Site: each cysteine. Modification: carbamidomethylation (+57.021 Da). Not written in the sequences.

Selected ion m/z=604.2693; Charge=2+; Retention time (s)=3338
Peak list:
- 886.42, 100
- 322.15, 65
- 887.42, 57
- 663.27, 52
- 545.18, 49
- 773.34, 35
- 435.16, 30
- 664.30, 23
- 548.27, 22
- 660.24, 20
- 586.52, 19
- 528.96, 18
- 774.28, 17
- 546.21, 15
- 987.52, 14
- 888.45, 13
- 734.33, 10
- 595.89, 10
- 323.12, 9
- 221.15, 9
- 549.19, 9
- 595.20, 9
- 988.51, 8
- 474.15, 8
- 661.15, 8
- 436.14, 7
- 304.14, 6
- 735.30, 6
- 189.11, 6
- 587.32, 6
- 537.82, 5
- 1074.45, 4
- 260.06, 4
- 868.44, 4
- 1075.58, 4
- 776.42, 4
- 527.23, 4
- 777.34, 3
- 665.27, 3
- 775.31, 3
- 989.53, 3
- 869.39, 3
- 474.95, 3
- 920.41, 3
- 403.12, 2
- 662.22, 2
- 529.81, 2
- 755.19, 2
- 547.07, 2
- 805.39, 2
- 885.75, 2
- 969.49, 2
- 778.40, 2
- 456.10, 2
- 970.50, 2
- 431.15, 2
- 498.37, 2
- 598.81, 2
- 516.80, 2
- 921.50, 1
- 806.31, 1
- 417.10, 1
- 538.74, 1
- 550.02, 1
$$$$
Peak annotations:
- y_2, 221.15
- y_3, 322.15
- y_4, 435.16
- y_5, 548.27
- y_6, 663.27
- y_7, 734.33
- y_8, 805.39
- y_9, 920.41
- b_4, 403.12
- b_5, 474.15
- b_6, 545.18
- b_7, 660.24
- b_8, 773.34
- b_9, 886.42
- b_10, 987.52
- b_11, 1074.45
- y_3-H2O, 304.14
- b_6-H2O, 527.23
- b_9-H2O, 868.44
- b_10-H2O, 969.49
- a_2, 189.11
- a_3, 260.06
- parent-H2O^2+, 595.20
- y_4 M+1, 436.14
- b_6 M+1, 546.21
- y_5 M+1, 549.19
- b_7 M+1, 661.15
- y_6 M+1, 664.30
- y_7 M+1, 735.30
- b_8 M+1, 774.28
- y_8 M+1, 806.31
- b_9 M+1, 887.42
- y_9 M+1, 921.50
- b_10 M+1, 988.51
- b_11 M+1, 1075.58
Sequences that fit:
1. TDADAADLITSD [99%]
PTMs: none | Formula: C48H78N12O24 | Precursor mass error: -0.9 ppm | Backbone bonds with an ion: 9 of 11 | Protein's organism: Escherichia coli | Observed mass: 1206.524 Da | Cleavage: one end was not made by the enzyme | Residues whose order the peaks leave open: T1-A3

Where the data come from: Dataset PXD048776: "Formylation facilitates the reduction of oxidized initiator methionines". This sample is of Escherichia coli origin. Experimental condition: method: C18 nanoLC, Orbitrap Fusion Lumos, positive mode, DDA CID. Proteins were proteolysed with trypsin. Fragmentation mode: CID. Low-resolution MS/MS; allow 0.5 m/z on fragment masses.